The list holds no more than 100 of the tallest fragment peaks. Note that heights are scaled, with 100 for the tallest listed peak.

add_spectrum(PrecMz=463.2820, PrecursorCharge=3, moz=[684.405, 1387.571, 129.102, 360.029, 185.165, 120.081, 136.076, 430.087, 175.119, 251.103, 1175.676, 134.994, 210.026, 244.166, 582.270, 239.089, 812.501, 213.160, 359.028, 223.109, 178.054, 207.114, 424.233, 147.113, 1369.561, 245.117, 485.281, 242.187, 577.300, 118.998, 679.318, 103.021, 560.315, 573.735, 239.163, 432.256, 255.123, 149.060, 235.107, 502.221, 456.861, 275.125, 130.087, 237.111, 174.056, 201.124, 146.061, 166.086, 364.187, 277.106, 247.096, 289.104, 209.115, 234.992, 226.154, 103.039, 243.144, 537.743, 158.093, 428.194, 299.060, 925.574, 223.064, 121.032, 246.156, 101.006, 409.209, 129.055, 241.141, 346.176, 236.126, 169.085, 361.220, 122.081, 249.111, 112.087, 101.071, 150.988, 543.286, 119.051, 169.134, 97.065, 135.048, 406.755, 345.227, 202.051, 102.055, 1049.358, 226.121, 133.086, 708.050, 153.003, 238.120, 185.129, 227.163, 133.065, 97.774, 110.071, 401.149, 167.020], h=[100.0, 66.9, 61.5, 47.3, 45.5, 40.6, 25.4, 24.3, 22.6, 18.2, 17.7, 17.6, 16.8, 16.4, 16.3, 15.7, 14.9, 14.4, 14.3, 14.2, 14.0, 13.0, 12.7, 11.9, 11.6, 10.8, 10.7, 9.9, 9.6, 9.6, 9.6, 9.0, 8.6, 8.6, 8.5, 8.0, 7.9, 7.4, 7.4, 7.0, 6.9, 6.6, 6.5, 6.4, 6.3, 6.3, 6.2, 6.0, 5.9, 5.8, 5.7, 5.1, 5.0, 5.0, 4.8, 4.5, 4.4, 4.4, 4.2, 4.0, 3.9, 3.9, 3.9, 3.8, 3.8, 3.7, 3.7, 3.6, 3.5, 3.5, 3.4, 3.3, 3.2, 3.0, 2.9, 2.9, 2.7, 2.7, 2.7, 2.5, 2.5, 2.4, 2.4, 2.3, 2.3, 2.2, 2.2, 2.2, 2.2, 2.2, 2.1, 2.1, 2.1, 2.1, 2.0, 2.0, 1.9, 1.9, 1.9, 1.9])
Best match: VLSYLKPLEVAR, 0.99
Formula: C65H110N16O17
Calculated mass: 1386.8235 Da
Precursor mass error: +0.5 ppm
Explained intensity: 26%
Bond coverage: 6 of 11
Assignments: 102.06 = Imm-E, 112.09 = Imm-R-NH3, 136.08 = Imm-Y, 158.09 = y(1)-NH3, 175.12 = y(1), 185.17 = a(2), 213.16 = b(2), 246.16 = y(2), 345.23 = y(3), 346.18 = internal-LSY-H2O, 364.19 = internal-LSY, 406.76 = y(7)++, 684.41 = y(6), 812.50 = y(7), 1175.68 = y(10)

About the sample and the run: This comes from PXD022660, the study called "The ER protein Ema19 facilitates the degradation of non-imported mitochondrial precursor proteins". The study's record names Chlamydomonas reinhardtii and Saccharomyces cerevisiae. Conditions of this sample: material: cell lysate; medium: full medium with 2% glucose; extract: GFP-Trap co-immunoprecipitation, on-bead tryptic digest. Protease: trypsin. MS instrument: Q Exactive HF. Fragments with a clear isotope pattern were recalculated as singly charged ions.